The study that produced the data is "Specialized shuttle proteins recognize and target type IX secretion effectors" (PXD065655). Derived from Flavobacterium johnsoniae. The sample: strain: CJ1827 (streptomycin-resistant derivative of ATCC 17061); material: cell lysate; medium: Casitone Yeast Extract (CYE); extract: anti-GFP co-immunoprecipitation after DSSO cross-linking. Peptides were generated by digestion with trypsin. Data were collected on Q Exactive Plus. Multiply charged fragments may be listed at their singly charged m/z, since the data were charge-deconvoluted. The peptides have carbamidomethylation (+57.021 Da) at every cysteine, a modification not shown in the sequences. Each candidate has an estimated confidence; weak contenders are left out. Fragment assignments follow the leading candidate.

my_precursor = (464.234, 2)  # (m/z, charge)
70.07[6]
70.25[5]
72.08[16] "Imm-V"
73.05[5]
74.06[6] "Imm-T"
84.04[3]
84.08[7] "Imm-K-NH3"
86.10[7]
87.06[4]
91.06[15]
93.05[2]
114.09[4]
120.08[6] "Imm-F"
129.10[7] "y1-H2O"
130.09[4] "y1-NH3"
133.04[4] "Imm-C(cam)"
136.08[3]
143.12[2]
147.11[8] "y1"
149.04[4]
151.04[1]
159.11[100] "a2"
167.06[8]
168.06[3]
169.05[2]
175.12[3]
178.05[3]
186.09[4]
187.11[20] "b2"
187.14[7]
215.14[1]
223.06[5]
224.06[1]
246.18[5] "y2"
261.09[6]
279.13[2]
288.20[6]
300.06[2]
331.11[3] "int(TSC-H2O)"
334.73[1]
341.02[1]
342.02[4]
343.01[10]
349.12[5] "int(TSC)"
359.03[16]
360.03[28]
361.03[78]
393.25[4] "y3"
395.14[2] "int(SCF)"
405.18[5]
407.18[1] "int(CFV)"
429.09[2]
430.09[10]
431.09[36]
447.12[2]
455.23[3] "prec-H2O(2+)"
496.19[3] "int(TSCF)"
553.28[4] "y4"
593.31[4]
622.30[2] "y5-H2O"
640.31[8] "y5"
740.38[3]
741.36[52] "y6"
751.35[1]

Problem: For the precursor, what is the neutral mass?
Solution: 926.453 Da, the result of (m/z minus 1.00728) times 2.

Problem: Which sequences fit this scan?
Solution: SVTSCFVK
Confidence in the match: 99%

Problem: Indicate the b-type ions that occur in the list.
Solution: b2.